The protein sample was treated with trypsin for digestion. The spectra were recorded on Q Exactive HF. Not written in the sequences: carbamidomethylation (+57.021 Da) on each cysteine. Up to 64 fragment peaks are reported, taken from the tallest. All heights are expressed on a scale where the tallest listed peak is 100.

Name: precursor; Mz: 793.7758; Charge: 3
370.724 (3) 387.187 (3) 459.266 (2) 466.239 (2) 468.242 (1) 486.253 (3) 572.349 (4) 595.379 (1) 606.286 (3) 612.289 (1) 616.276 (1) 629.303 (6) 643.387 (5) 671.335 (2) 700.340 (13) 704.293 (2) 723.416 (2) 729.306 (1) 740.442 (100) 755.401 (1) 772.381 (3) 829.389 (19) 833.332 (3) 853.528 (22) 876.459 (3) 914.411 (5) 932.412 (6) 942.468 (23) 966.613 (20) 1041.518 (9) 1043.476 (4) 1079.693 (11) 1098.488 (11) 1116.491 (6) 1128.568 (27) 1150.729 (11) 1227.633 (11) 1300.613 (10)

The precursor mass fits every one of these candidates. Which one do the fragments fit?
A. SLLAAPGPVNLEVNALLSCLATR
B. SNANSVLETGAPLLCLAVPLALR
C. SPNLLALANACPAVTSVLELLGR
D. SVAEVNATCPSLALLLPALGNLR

It is D, SVAEVNATCPSLALLLPALGNLR.

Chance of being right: 99%
Ions assigned: y_7²⁺ (370.724); b_4 (387.187); y_4 (459.266); b_5-H2O (468.242); b_5 (486.253); y_5 (572.349); internal PSLALL (595.379); y_6 (643.387); b_7 (671.335); y_7-NH3 (723.416); y_7 (740.442); b_8 (772.381); y_8 (853.528); b_9-H2O (914.411); b_9 (932.412); y_9 (966.613); y_10 (1079.693); b_11-H2O (1098.488); b_11 (1116.491); y_11 (1150.729); b_13 (1300.613)